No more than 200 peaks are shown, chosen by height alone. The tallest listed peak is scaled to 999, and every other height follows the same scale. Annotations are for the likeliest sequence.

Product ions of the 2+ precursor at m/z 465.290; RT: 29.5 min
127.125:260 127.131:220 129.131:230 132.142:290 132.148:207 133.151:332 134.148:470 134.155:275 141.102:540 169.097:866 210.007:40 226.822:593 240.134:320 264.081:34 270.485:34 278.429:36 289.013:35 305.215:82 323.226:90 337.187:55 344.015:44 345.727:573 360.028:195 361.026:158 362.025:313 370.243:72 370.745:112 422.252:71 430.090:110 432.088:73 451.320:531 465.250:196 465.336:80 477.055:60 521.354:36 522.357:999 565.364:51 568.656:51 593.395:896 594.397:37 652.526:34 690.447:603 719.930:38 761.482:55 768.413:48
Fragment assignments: 451.320 (y_1+ +K(+304.21)), 522.357 (y_2+ +A), 593.395 (y_3+ +A), 690.447 (y_4+ +P), 345.727 (y_4++), 761.482 (y_5+ +A), 169.097 (b_2+ +AP), 240.134 (b_3+ +A), 337.187 (b_4+ +P), 141.102 (a_2+), 305.215 (cleaved tag), 127.125 (reporter), 127.131 (reporter), 129.131 (reporter), 132.142 (reporter), 132.148 (reporter), 133.151 (reporter), 134.148 (reporter), 134.155 (reporter), 594.397 (y_3+ isotope)
Leading candidate: APAPAAK(+304.21) 0.95
Modified residues: a TMTpro tag on K7
Chemical formula: C36[13C]7H73N9[15N]2O11
Calculated mass: 928.5667 Da
Intensity explained: 75%
Bond coverage: 5 of 6
Protein: Membrane protein (Bd1578, Q6MMP8)
Neutral mass: 928.565 Da
Stretches of unproven order: A1-P2

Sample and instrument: Proteolysis: trypsin. The peptides were measured on Orbitrap Fusion Lumos.